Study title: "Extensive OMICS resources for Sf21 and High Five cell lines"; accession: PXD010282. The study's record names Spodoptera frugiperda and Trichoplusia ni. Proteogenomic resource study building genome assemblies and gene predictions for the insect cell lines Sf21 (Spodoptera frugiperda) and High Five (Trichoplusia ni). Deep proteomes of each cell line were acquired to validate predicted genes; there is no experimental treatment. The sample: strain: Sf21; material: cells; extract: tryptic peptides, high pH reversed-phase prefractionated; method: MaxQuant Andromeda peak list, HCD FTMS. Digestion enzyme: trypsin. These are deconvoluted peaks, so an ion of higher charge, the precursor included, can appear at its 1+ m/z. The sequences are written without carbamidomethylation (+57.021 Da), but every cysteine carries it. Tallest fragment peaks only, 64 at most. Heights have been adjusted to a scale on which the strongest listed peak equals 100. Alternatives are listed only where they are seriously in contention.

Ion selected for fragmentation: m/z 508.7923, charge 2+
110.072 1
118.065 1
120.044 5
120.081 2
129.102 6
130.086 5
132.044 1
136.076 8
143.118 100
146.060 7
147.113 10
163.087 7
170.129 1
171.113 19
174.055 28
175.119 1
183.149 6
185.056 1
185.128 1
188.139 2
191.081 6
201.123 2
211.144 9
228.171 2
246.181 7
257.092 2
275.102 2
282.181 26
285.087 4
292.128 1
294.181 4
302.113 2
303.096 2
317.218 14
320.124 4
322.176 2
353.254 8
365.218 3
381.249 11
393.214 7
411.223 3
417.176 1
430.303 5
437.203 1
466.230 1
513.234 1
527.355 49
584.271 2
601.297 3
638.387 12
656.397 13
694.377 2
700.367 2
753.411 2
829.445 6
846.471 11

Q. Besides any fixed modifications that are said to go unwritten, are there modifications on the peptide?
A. Yes. On the peptide: oxidation to kynurenine on W3.

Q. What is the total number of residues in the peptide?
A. 9 residues in total.

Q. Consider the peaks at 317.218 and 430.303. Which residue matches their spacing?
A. The gap comes to 113.085. The residue that fits is leucine or isoleucine (L/I), residue mass 113.084.

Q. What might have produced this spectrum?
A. GIW(+3.99)EPLAVK
P(correct): 90%

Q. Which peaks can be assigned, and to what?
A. y1-H2O+ 129.102, y1-NH3+ 130.086, a2+ 143.118, y1+ 147.113, b2+ 171.113, internal-PL-CO 183.149, internal-LA 185.128, internal-PL 211.144, y2-H2O+ 228.171, y2+ 246.181, internal-PLA 282.181, internal-W(+3.99)E-CO 292.128, internal-W(+3.99)E-H2O 302.113, y3+ 317.218, internal-W(+3.99)E 320.124, internal-PLAV 381.249, internal-EPLA 411.223, internal-W(+3.99)EP 417.176, y4+ 430.303, y5+ 527.355, y6-H2O+ 638.387, y6+ 656.397, b6+ 700.367, y7-NH3+ 829.445, y7+ 846.471